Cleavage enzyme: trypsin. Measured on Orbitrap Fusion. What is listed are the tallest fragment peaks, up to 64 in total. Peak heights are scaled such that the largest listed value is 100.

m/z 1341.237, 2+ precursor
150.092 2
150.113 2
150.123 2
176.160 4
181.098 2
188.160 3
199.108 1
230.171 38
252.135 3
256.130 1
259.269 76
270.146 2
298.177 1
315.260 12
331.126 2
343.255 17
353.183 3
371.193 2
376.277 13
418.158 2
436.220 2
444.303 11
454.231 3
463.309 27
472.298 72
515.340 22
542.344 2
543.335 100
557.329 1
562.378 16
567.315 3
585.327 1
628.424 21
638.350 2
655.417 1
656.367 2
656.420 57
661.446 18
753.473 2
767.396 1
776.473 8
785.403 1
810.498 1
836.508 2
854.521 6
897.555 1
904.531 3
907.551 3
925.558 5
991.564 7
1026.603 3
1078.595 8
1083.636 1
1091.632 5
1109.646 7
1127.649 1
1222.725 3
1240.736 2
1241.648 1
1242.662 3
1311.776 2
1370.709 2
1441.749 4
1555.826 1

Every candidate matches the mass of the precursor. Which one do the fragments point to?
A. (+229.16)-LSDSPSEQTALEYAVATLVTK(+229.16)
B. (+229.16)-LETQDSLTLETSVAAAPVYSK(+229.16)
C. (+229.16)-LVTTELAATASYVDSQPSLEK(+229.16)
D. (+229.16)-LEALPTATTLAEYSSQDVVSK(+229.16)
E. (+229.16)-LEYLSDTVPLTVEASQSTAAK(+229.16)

The answer is (+229.16)-LEALPTATTLAEYSSQDVVSK(+229.16), option D. Matches (b and y ions) = 2 for A, 4 for B, 2 for C, 21 for D and 3 for E.

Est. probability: 99%
Assigned peaks: 181.098 [internal PT-H2O], 199.108 [internal PT], 230.171 [tag ion], 252.135 [internal PTA-H2O], 270.146 [internal PTA], 315.260 [a1], 331.126 [internal SQD], 343.255 [b1], 371.193 [internal PTAT], 376.277 [y1], 418.158 [internal SSQD], 444.303 [a2], 463.309 [y2], 472.298 [b2], 515.340 [a3], 543.335 [b3], 562.378 [y3], 585.327 [internal PTATTL], 628.424 [a4], 656.420 [b4], 661.446 [y4], 753.473 [b5], 776.473 [y5], 836.508 [b6-H2O], 854.521 [b6], 904.531 [y6], 907.551 [b7-H2O], 925.558 [b7], 991.564 [y7], 1026.603 [b8], 1078.595 [y8], 1109.646 [b9-H2O], 1127.649 [b9], 1222.725 [b10-H2O], 1240.736 [b10], 1311.776 [b11], 1370.709 [y10], 1441.749 [y11]